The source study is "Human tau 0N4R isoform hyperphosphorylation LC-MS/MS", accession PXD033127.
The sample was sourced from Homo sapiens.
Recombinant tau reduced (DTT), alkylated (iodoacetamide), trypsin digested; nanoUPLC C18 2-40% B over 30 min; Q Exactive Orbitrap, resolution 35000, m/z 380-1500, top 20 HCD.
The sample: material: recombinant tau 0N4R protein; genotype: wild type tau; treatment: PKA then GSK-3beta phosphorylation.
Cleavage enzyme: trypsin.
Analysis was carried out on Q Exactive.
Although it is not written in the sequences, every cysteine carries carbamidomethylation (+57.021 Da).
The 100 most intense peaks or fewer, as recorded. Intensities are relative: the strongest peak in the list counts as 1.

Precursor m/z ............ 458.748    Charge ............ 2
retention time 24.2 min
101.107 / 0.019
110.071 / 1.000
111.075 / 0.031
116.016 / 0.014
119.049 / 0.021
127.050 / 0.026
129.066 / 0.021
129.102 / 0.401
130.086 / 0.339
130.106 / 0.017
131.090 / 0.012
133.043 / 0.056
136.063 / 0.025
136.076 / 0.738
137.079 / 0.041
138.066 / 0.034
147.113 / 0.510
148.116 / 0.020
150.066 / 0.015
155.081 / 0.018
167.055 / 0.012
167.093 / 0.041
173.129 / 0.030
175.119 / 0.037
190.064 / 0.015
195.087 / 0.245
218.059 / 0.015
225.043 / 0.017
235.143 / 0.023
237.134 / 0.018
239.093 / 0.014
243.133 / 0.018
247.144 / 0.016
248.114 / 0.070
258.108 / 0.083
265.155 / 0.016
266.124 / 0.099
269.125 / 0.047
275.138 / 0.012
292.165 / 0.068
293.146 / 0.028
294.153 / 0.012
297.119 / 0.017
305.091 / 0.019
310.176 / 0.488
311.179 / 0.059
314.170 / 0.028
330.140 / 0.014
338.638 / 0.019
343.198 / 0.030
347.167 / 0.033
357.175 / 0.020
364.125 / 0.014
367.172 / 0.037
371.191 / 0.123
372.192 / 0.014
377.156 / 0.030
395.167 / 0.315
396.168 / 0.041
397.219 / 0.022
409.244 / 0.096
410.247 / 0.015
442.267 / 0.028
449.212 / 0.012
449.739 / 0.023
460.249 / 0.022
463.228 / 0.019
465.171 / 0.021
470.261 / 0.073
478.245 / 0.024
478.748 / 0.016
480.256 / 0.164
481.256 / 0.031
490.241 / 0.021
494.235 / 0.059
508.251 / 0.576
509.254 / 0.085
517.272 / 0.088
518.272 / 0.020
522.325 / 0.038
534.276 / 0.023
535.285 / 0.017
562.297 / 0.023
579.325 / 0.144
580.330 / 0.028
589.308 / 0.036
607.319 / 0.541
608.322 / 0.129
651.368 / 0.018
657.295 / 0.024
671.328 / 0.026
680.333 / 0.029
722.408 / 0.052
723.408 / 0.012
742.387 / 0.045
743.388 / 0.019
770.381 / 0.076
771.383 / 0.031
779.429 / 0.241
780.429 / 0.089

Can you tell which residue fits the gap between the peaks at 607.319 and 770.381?
The peaks are 163.062 apart, matching tyrosine (Y) with residue mass 163.063.

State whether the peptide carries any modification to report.
No, none.

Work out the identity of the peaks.
101.107	immonium K
110.071	immonium H
111.075	immonium H isotope
129.066	internal-GA
129.102	y1-H2O
130.086	y1-NH3
130.106	y1-H2O isotope
131.090	y1-NH3 isotope
136.076	immonium Y
137.079	immonium Y isotope
147.113	y1
148.116	y1 isotope
167.093	a2
195.087	b2
243.133	internal-EI
248.114	b3-H2O
258.108	internal-GAE
266.124	b3
292.165	y2-H2O
293.146	y2-NH3
310.176	y2
311.179	y2 isotope
314.170	internal-AEI
367.172	a4
371.191	internal-GAEI
372.192	internal-GAEI isotope
377.156	b4-H2O
395.167	b4
396.168	b4 isotope
409.244	y3
410.247	y3 isotope
449.739	precursor-H2O++
480.256	a5
481.256	a5 isotope
490.241	b5-H2O
508.251	b5
509.254	b5 isotope
522.325	y4
579.325	a6
580.330	a6 isotope
589.308	b6-H2O
607.319	b6
608.322	b6 isotope
651.368	y5
722.408	y6
723.408	y6 isotope
742.387	a7
743.388	a7 isotope
770.381	b7
771.383	b7 isotope
779.429	y7
780.429	y7 isotope

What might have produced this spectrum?
HGAEIVYK 99%

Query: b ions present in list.
b2, b3, b4, b5, b6 and b7.

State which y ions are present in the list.
y1, y2, y3, y4, y5, y6 and y7.

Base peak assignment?
m/z 110.071 is identified as immonium H, representing the immonium ion of histidine.